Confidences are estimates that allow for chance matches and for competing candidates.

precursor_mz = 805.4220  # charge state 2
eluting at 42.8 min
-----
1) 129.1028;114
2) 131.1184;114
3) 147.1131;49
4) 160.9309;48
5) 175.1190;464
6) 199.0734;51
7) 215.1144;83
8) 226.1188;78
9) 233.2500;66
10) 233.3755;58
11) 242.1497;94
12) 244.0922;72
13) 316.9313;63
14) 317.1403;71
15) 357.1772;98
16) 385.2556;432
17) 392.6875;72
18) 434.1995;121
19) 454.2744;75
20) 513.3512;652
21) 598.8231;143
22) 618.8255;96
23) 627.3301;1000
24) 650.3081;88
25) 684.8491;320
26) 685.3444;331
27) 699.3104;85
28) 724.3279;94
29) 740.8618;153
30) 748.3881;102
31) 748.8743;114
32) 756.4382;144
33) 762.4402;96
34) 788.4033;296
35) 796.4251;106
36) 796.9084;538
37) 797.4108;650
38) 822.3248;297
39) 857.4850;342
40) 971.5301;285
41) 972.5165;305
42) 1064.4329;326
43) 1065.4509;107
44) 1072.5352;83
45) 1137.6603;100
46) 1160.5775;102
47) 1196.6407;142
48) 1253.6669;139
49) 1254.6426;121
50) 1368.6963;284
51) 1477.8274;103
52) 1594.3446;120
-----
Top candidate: IQDGPQNTGADKPLR (secure)
Elemental formula: C67H112N22O24 | Error: +4.6 ppm | Bonds covered: 10 of 14 | Protein's organism: Homo sapiens | Observed mass: 1608.829 Da | Residues the ladder does not order: P5-Q6, G9-D11, P13-L14
Peaks accounted for:
175.12	y1
226.12	int(PQ)
242.15	b2
244.09	int(QD)
357.18	b3
385.26	y3
513.35	y4
598.82	y11++
618.83	y12-NH3++
627.33	y12++
684.85	y13++
685.34	y13++ 13C
748.87	y14++
756.44	y7
796.91	precursor-NH3++
797.41	precursor-NH3++ 13C
857.49	y8
971.53	y9
1196.64	y11
1253.67	y12
1368.70	y13

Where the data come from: The sample derives from Homo sapiens. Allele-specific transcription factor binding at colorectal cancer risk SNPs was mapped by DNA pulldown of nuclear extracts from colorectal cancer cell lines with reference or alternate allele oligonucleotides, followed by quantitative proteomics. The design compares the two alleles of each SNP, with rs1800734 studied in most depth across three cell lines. Recorded for this sample: strain: LoVo. Fragmentation = HCD.